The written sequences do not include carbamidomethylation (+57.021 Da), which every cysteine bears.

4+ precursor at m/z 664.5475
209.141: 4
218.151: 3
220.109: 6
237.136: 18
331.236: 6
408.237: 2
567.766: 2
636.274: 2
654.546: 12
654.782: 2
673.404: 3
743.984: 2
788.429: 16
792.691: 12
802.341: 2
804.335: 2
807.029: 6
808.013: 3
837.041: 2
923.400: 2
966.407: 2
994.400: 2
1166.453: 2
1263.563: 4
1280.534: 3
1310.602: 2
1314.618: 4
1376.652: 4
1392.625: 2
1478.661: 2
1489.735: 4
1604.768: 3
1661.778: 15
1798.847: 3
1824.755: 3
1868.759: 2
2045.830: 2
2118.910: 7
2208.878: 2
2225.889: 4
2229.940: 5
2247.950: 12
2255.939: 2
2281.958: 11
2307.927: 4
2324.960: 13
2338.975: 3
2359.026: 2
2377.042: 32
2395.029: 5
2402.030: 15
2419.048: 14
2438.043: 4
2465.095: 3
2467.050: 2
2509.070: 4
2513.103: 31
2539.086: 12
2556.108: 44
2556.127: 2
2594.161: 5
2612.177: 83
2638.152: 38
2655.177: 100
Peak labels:
| m/z | ion |
|---|---|
| 209.141 | a2 |
| 218.151 | y2 |
| 237.136 | b2 |
| 331.236 | y3 |
| 408.237 | b3 |
| 567.766 | y10^2+ |
| 673.404 | y6 |
| 788.429 | y7 |
| 807.029 | y20^3+ |
| 966.407 | a7 |
| 994.400 | b7 |
| 1166.453 | b9 |
| 1263.563 | y11 |
| 1376.652 | y12 |
| 1392.625 | b11 |
| 1489.735 | y13 |
| 1604.768 | y14 |
| 1661.778 | y15 |
| 1798.847 | y16 |
| 2118.910 | y18 |
| 2229.940 | y19-H2O |
| 2247.950 | y19 |
| 2307.927 | b19-NH3 |
| 2324.960 | b19 |
| 2402.030 | y20-NH3 |
| 2419.048 | y20 |
| 2438.043 | b20 |
| 2509.070 | b21 |
| 2539.086 | y21-NH3 |
| 2556.108 | y21 |
| 2655.177 | precursor |
Best hit: VHK(+43.01)ECCHGDLLECADDRADLAK
How sure: 0.90
Modified residues: carbamylation on K3 | Elemental formula: C106H171N35O39S3 | Monoisotopic mass: 2654.1636 Da | Precursor mass error: -1.0 ppm | Share of listed intensity explained: 54% | Backbone bonds with an ion: 16 of 21 | Protein's organism: Bos taurus | Neutral mass: 2654.161 Da

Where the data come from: The sample comes from Homo sapiens. Digested with trypsin. Note that the instrument was Orbitrap Exploris 480. Multiply charged fragments may be listed at their singly charged m/z, since the data were charge-deconvoluted.